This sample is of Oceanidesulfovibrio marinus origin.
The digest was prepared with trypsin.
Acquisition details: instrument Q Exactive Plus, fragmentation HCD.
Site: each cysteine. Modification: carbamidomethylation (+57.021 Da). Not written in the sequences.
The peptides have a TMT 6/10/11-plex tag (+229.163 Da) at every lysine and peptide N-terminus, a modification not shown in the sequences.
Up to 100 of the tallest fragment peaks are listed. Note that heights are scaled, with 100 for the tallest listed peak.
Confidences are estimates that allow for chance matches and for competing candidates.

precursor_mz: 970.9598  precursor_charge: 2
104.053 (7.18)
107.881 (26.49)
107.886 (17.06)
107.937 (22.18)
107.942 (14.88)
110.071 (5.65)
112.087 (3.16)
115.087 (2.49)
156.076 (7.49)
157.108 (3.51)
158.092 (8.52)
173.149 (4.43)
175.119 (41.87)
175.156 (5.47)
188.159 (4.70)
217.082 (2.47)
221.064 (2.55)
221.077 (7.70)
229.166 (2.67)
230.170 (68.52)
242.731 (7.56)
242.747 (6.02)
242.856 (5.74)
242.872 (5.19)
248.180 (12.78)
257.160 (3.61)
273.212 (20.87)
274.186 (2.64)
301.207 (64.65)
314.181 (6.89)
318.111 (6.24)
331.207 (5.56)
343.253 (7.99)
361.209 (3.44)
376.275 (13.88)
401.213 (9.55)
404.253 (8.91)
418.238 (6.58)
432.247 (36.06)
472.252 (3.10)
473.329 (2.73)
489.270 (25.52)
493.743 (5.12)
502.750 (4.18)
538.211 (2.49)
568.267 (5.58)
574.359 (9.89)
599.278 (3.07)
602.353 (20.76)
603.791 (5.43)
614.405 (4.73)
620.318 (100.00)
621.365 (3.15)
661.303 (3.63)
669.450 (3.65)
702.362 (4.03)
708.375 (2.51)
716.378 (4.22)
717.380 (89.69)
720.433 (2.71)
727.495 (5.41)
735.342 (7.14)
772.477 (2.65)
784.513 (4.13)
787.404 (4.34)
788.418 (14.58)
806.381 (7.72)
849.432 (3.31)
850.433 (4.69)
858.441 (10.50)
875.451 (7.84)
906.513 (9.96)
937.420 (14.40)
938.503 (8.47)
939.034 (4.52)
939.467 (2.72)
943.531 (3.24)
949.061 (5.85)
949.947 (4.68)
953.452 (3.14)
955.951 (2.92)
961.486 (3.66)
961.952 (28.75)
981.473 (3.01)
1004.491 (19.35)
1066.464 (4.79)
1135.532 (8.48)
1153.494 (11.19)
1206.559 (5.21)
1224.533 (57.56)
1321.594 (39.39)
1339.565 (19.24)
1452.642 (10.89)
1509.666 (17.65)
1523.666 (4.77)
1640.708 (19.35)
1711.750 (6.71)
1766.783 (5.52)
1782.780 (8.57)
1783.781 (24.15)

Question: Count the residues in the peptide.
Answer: The peptide has 17 residues.

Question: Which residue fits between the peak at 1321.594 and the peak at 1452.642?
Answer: gap=131.048; residue=methionine (M); residue mass=131.040

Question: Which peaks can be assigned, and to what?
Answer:
- 175.12: y1 +R
- 274.19: y2 +V
- 331.21: y3 +G
- 418.24: y4 +S
- 620.32: y6 +MA
- 735.34: y7 +D
- 806.38: y8 +A
- 937.42: y9 +M
- 1066.46: y10 +E
- 1153.49: y11 +S
- 1224.53: y12 +A
- 1339.57: y13 +D
- 1509.67: y15 +GL
- 1640.71: y16 +M
- 301.21: b1 +A
- 432.25: b2 +M
- 489.27: b3 +G
- 602.35: b4 +L
- 717.38: b5 +D
- 788.42: b6 +A
- 875.45: b7 +S
- 1004.49: b8 +E
- 1135.53: b9 +M
- 1206.56: b10 +A
- 1321.59: b11 +D
- 1452.64: b12 +M
- 1523.67: b13 +A
- 1766.78: b16 +SGV
- 157.11: y1-H2O
- 158.09: y1-NH3
- 257.16: y2-NH3
- 314.18: y3-NH3
- 401.21: y4-NH3
- 472.25: y5-NH3
- 273.21: a1
- 404.25: a2
- 574.36: a4
- 961.95: parent-H2O 2+
- 217.08: internal SE
- 318.11: internal MAD
- 104.05: Imm-M
- 112.09: Imm-R-NH3
- 230.17: cleaved tag

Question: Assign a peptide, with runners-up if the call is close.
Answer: AMGLDASEMADMASGVR
How sure: 0.99